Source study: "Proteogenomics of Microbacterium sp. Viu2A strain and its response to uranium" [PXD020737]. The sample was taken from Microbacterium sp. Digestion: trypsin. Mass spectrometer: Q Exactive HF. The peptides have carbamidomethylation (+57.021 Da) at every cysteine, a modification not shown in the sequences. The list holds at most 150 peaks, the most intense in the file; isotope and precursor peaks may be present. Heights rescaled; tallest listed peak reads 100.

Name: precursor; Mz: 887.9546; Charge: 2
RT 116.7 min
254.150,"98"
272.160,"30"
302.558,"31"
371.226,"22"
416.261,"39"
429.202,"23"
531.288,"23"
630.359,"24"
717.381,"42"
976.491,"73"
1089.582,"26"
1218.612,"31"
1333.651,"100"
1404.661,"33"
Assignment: ASLVADEIMQSVDQLR, 99%
Chemical formula: C74H127N21O27S
Calculated mass: 1773.8931 Da
Matched intensity: 91%
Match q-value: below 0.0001
Order not fixed by the main ion series: A1-L3, M9-Q10, Q14-R16
Annotated peaks:
416.261 → y3
531.288 → y4
630.359 → y5
717.381 → y6
976.491 → y8
1089.582 → y9
1218.612 → y10
1333.651 → y11
1404.661 → y12
272.160 → b3
371.226 → b4
254.150 → b3-18